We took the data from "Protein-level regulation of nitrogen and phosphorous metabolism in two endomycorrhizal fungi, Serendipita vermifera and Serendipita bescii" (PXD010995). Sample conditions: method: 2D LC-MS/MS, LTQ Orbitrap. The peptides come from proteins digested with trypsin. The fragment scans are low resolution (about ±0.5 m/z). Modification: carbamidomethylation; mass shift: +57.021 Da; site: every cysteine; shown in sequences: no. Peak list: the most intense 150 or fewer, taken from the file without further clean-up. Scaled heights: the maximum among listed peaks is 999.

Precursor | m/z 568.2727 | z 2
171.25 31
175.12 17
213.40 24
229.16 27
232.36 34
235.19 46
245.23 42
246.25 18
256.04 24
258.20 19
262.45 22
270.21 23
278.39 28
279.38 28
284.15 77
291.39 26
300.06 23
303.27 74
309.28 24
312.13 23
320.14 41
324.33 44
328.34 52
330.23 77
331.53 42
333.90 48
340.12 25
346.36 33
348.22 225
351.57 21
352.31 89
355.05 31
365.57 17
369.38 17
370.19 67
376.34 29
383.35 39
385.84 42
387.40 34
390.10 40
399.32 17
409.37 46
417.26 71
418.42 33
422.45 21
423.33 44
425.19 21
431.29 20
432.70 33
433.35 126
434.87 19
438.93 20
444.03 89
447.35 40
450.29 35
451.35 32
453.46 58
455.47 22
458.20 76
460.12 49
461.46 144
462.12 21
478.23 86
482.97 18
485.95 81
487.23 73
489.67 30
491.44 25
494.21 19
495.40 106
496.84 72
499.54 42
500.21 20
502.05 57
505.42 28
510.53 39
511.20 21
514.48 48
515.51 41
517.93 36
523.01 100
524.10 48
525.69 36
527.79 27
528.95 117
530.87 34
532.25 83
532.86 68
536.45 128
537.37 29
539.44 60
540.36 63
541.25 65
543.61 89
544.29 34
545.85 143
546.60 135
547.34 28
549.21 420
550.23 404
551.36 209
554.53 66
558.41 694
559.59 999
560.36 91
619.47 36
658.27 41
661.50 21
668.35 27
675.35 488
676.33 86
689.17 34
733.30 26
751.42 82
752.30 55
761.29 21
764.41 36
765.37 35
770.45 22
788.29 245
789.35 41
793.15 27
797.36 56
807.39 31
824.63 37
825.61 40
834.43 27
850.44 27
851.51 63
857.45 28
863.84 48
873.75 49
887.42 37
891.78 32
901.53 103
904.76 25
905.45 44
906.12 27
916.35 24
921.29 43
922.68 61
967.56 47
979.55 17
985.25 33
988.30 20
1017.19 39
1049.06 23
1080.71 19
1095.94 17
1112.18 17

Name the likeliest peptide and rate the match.
M(ox)SLIEEANGR
Match confidence: firm

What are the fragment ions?
175.12,y(1)
235.19,b(2)
330.23,b(3)-H2O
346.36,y(3)
348.22,b(3)
417.26,y(4)
433.35,a(4)
461.46,b(4)
485.95,y(9)-H2O^2
559.59,precursor-H2O^2
675.35,y(6)
676.33,y(6) 13C
770.45,y(7)-H2O
788.29,y(7)
789.35,y(7) 13C
887.42,b(8)-NH3
901.53,y(8)

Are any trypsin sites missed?
Count: 0.

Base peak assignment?
m/z 559.59 is labelled precursor-H2O^2, which refers to the whole peptide after loss of water.

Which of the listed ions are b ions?
b2, b3 and b4.

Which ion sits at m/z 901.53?
It is y(8) at m/z 901.53: the last 8 residues (LIEEANGR), charge 1+.